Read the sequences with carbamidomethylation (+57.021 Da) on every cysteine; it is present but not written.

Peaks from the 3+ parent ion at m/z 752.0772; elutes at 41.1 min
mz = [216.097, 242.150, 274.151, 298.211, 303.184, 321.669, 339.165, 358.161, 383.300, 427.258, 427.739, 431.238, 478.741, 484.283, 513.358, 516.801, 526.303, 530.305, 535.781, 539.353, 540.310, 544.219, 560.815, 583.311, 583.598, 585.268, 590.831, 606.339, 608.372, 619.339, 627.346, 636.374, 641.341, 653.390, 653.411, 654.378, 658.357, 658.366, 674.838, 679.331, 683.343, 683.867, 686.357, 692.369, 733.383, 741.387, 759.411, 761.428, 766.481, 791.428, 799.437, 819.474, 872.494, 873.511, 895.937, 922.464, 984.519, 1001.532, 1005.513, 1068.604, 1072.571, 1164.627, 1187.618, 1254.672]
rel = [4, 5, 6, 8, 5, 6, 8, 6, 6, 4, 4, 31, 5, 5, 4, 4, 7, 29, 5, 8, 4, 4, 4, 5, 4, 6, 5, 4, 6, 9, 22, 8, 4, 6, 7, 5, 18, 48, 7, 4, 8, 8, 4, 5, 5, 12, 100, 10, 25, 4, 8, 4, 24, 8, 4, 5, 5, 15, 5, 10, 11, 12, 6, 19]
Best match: LIALQNLNSTNAELTQVQQR [very high]
Modifications: none; Formula: C95H164N30O33; Intensity explained: 57%; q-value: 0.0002; Observed mass: 2253.210 Da
Ion assignments:
431.24,y3+ +QQR
530.31,y4+ +V
658.37,y5+ +Q
759.41,y6+ +T
872.49,y7+ +L
1001.53,y8+ +E
1072.57,y9+ +A
922.46,y16++
298.21,b3+ +LIA
539.35,b5+ +LQ
653.39,b6+ +N
766.48,b7+ +L
1068.60,b10+ +NST
641.34,y5-NH3+
427.74,y7-H2O++
984.52,y8-NH3+
679.33,y12-NH3++
1005.51,y18-H2O++
636.37,b6-NH3+
1164.63,b11-H2O+
216.10,int. TN
242.15,int. LQ

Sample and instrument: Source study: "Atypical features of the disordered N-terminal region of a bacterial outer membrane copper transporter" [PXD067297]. Taxonomy: Caulobacter vibrioides NA1000. Experimental condition: strain: NA1000; medium: PYE. The peptides come from proteins digested with trypsin. MS instrument: timsTOF Pro.